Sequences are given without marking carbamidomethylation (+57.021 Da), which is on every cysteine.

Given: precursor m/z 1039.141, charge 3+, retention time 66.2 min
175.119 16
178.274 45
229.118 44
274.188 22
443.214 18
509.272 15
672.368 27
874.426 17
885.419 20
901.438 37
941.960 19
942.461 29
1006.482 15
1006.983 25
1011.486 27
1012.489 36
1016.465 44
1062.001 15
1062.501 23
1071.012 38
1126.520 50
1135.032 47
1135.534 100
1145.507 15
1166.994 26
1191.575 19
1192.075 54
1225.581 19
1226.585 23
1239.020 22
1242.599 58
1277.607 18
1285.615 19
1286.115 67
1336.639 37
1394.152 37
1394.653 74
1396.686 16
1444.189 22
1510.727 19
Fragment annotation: 509.272 = b5-NH3+, 672.368 = y6+, 901.438 = y9+, 1016.465 = y10+, 1145.507 = y11+, 1166.994 = y21++, 1239.020 = y23++
Peptide call: IGIQNLGSPLWGDDICCAEN(+0.98)GGN(+0.98)SHSLTK (prob. 0.60)
Measured neutral mass: 3114.401 Da

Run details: Cleaved with trypsin. MS instrument: Orbitrap Fusion Lumos.